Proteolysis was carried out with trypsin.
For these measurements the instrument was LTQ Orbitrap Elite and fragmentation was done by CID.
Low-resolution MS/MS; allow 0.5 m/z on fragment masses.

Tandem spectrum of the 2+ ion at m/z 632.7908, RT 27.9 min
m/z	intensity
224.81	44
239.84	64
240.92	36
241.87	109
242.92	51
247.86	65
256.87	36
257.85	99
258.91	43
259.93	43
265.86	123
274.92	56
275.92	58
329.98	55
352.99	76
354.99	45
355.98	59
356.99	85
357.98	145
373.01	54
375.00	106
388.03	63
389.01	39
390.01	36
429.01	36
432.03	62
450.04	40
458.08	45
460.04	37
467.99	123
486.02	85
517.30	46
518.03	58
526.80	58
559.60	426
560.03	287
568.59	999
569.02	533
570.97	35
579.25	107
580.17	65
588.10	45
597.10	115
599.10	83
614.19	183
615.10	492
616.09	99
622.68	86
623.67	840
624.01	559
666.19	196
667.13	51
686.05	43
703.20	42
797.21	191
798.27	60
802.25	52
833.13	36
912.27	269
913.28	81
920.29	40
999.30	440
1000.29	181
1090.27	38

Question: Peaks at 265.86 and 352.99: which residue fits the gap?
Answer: The gap comes to 87.13. The residue that fits is serine (S), residue mass 87.03.

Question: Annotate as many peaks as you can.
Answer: y_4 (432.03); y_5 +F (579.25); y_6 +S (666.19); y_7 +M (797.21); y_8 +D (912.27); y_9 +S (999.30); y_10^2 +H (568.59); y_11^2 +G (597.10); b_3 +AGH (265.86); b_4 +S (352.99); b_5 +D (467.99); b_6 +M (599.10); b_7 +S (686.05); b_8 +F (833.13); b_9 +S (920.29); b_11 +VA (1090.27); y_10-H2O^2 (559.60); b_5-H2O (450.04); precursor-H2O^2 (623.67); y_6 13C (667.13); y_7 13C (798.27); y_8 13C (913.28); y_9 13C (1000.29)

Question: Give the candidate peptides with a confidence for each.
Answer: AGHSDMSFSVAR
Posterior probability: 99%

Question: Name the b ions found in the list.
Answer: b3, b4, b5, b6, b7, b8, b9 and b11.

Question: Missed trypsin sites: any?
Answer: Zero missed sites.

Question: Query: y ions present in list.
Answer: y4, y5, y6, y7, y8, y9, y10 and y11.

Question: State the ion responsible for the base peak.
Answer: m/z 568.59, ion y_10^2, the last 10 residues (HSDMSFSVAR), charge 2+.